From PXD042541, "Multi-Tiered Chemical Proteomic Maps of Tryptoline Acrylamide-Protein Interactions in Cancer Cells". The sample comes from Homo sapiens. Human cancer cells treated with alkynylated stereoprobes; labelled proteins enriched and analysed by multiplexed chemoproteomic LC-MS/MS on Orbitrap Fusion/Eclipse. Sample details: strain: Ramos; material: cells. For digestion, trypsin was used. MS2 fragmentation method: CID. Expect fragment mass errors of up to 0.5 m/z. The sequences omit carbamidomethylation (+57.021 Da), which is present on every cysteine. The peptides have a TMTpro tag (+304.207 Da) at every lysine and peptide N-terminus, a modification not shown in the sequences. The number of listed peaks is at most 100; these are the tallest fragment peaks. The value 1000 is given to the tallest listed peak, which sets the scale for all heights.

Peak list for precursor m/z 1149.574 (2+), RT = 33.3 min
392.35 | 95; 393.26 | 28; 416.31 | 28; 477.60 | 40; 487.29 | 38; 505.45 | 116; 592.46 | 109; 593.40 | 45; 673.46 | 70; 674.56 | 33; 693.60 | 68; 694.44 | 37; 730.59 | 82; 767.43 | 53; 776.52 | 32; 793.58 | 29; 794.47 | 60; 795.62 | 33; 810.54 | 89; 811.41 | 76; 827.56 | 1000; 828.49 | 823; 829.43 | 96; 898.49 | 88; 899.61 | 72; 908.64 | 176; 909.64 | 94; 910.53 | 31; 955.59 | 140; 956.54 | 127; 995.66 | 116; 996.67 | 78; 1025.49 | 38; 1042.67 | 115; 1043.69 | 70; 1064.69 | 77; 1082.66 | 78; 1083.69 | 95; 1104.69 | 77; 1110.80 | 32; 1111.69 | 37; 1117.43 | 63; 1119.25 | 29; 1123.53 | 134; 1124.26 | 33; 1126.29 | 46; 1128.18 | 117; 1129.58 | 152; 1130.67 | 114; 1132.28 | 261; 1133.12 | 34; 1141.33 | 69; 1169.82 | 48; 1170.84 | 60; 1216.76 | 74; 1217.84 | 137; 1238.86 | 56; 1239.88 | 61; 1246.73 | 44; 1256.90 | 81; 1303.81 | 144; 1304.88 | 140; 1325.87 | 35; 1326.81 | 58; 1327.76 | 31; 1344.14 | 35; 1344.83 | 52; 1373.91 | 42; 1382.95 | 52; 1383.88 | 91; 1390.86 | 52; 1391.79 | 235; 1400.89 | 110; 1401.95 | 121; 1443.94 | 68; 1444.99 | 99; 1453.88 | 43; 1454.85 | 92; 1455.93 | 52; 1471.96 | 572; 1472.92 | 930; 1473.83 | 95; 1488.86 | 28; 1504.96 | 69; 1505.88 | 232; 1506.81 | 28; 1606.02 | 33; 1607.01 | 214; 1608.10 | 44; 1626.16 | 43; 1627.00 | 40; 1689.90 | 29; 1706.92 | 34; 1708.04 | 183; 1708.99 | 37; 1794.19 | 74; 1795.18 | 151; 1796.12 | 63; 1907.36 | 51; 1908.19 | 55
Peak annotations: b1 (392.35) | b1 13C (393.26) | y4 (416.31) | a2 (477.60) | b2 (505.45) | b3 (592.46) | b3 13C (593.40) | y6 (673.46) | y6 13C (674.56) | b4 (693.60) | b4 13C (694.44) | y7 (730.59) | b5-H2O (776.52) | y8-NH3 (810.54) | y8 (827.56) | y9 (898.49) | b6 (908.64) | b6 13C (909.64) | y10 (955.59) | b7 (995.66) | b7 13C (996.67) | y11 (1042.67) | y11 13C (1043.69) | b8-H2O (1064.69) | b8 (1082.66) | y12-H2O (1111.69) | y12 (1129.58) | y12 13C (1130.67) | b9 (1169.82) | y13 (1216.76) | b10-H2O (1238.86) | b10 (1256.90) | y14 (1303.81) | y14 13C (1304.88) | b11-H2O (1325.87) | b11-NH3 (1326.81) | b11-NH3 13C (1327.76) | b12-NH3 (1383.88) | y15 (1390.86) | b12 (1400.89) | a13 (1443.94) | b13-H2O (1453.88) | b13-NH3 (1454.85) | b13-NH3 13C (1455.93) | b13 (1471.96) | y18-NH3 (1689.90) | y18 (1706.92)
Candidate: SLSTTNSSSSSGAPGPCGLAR
Confidence: very high, 99%
Molecular formula: C86[13C]7H157N27[15N]2O36S
Theoretical neutral mass: 2297.1242 Da
Bond coverage: 15 of 20
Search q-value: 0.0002
Protein: Myocardin-related transcription factor A (MRTFA, Q969V6)
Protein positions: 310-330